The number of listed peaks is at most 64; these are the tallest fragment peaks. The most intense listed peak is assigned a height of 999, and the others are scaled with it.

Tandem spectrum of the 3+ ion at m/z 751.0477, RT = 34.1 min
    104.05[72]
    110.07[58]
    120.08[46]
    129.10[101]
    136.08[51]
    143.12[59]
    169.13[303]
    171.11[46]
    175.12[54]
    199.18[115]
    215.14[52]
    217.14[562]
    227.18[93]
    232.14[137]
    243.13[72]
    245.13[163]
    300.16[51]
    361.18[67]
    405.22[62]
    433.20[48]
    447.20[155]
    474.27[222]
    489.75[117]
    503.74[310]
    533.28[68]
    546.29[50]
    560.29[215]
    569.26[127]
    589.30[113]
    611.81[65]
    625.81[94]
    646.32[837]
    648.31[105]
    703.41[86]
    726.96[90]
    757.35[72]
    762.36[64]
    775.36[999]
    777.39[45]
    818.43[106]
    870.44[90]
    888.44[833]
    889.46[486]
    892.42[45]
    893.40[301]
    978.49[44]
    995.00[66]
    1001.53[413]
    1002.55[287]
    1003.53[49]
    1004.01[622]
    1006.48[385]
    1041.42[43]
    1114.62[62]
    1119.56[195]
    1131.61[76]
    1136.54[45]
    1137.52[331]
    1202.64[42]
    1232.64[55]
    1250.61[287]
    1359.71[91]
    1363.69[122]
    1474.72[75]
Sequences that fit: {"IMP(+15.99)GIH(+15.99)PNGGMIIIEGDIEGR": "30%", "IMP(+15.99)GIHPNGGM(+15.99)IIIEGDIEGR": "20%", "IMP(+15.99)GIHP(+15.99)NGGMIIIEGDIEGR": "15%", "IM(+15.99)P(+15.99)GIHPNGGMIIIEGDIEGR": "15%"}
The site of the modification is ambiguous.
Protein: Tungsten-containing formylmethanofuran dehydrogenase 2 subunit C (fwdC, P0CW42) | Position in protein: 176-196 | Species: Methanococcus maripaludis | Measured neutral mass: 2250.121 Da
Peak annotations (best match):
    104.05[72] M immonium
    110.07[58] H immonium
    120.08[46] n/a
    129.10[101] n/a
    136.08[51] n/a
    143.12[59] n/a
    169.13[303] n/a
    171.11[46] n/a
    175.12[54] y1
    199.18[115] int II-28
    215.14[52] int IE-28
    217.14[562] a2
    227.18[93] int II
    232.14[137] y2
    243.13[72] int IE
    245.13[163] b2
    300.16[51] n/a
    361.18[67] y3
    405.22[62] n/a
    433.20[48] n/a
    447.20[155] n/a
    474.27[222] y4
    489.75[117] n/a
    503.74[310] b10^2
    533.28[68] n/a
    546.29[50] n/a
    560.29[215] n/a
    569.26[127] b11^2
    589.30[113] y5
    611.81[65] n/a
    625.81[94] b12^2
    646.32[837] y6
    648.31[105] int P(+15.99)GIH(+15.99)PN
    703.41[86] n/a
    726.96[90] n/a
    757.35[72] y7-18
    762.36[64] n/a
    775.36[999] y7
    777.39[45] y15-17^2
    818.43[106] n/a
    870.44[90] y8-18
    888.44[833] y8
    889.46[486] n/a
    892.42[45] n/a
    893.40[301] n/a
    978.49[44] a10
    995.00[66] y19-18^2
    1001.53[413] y9
    1002.55[287] n/a
    1003.53[49] n/a
    1004.01[622] y19^2
    1006.48[385] b10
    1041.42[43] n/a
    1114.62[62] y10
    1119.56[195] n/a
    1131.61[76] n/a
    1136.54[45] n/a
    1137.52[331] b11
    1202.64[42] n/a
    1232.64[55] n/a
    1250.61[287] b12
    1359.71[91] y13
    1363.69[122] b13
    1474.72[75] n/a
Probable co-eluting peptide: GIEAEIADGVTVATR, 2+, precursor 751.40. Ions: 171.11 b2; 300.16 b3; 703.41 y7; 818.43 y8; 1131.61 y11; 1202.64 y12

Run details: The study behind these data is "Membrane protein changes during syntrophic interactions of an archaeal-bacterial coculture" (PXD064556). Species in the dataset: Nitratidesulfovibrio vulgaris str. Hildenborough and Methanococcus maripaludis S2. Conditions of this sample: treatment: monoculture; material: whole cells; medium: CCMA medium, anaerobic, 37 °C; time: stationary phase. Cleaved with trypsin. The peptide ions were fragmented by HCD; the mass spectrometer was Orbitrap Exploris 480.